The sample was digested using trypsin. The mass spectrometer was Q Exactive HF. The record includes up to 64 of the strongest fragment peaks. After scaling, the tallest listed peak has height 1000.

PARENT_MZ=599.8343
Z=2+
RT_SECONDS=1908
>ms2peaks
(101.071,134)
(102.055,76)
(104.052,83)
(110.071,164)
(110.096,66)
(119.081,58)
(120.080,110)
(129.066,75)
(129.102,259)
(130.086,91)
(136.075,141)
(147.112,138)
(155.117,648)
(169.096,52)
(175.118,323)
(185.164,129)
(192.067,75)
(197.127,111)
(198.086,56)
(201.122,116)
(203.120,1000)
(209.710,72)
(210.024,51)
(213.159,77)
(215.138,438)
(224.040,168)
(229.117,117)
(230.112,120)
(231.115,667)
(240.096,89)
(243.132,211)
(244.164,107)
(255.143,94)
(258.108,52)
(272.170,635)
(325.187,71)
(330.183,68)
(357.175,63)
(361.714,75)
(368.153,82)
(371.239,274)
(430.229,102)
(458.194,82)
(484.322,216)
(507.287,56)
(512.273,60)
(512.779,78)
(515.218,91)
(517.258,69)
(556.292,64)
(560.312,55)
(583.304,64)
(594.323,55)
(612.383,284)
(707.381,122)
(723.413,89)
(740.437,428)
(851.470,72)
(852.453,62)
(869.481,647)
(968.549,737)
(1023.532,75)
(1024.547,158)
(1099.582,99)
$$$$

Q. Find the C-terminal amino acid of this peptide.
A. R (arginine).

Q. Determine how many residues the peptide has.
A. Peptide length = 10 residues.

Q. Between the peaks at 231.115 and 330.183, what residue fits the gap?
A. A residue mass of 99.068, that of valine (V), matches the observed gap of 99.068.

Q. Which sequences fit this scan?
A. VMVEQQIVPR (confident, 99%)

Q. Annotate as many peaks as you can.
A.
  175.118 y1+
  272.170 y2+
  371.239 y3+
  484.322 y4+
  612.383 y5+
  740.437 y6+
  869.481 y7+
  968.549 y8+
  1099.582 y9+
  231.115 b2+
  330.183 b3+
  1024.547 b9+
  255.143 y2-NH3+
  723.413 y6-NH3+
  851.470 y7-H2O+
  852.453 y7-NH3+
  203.120 a2+
  185.164 internal IV-CO
  197.127 internal VP
  201.122 internal VE-CO
  213.159 internal IV
  229.117 internal VE
  230.112 internal EQ-CO
  240.096 internal EQ-H2O
  258.108 internal EQ
  357.175 internal VEQ
  101.071 Imm-Q
  102.055 Imm-E
  104.052 Imm-M